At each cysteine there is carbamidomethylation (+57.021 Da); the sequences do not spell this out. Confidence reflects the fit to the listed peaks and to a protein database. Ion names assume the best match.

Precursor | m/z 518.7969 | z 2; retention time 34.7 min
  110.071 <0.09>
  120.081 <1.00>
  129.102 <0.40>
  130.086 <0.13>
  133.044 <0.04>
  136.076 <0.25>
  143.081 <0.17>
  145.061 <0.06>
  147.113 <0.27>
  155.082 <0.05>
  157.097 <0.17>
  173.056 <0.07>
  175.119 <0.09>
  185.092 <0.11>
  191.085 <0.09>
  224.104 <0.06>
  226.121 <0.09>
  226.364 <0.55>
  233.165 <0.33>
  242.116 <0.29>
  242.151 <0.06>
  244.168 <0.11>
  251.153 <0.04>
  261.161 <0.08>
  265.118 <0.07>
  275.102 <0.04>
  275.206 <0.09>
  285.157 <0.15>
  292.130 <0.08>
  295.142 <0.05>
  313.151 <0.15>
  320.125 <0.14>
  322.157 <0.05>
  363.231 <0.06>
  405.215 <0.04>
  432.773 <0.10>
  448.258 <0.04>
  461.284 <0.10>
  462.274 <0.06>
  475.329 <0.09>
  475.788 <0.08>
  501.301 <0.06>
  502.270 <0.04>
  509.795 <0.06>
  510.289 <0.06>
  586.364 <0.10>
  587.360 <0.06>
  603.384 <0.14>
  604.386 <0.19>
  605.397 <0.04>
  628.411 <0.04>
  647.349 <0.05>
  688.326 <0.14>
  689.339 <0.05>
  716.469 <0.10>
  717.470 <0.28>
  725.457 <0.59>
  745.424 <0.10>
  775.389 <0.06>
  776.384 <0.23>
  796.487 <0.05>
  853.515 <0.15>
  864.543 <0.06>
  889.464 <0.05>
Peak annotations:
mz,ion
147.11,y1 +K
405.22,b3 +KEF
129.10,y1-H2O
130.09,y1-NH3
509.80,precursor-H2O 2+
510.29,precursor-NH3 2+
120.08,imm(F)
ID: KEFQPFLK
Match confidence: tentative
Neutral mass: 1035.579 Da

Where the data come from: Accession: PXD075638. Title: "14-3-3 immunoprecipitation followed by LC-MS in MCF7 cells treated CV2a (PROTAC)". Species sampled: Homo sapiens. Conditions of this sample: strain: MCF7; material: cells; extract: pan-14-3-3 immunoprecipitation. The digest was prepared with trypsin. Spectra were recorded on Orbitrap Exploris 480 using HCD fragmentation.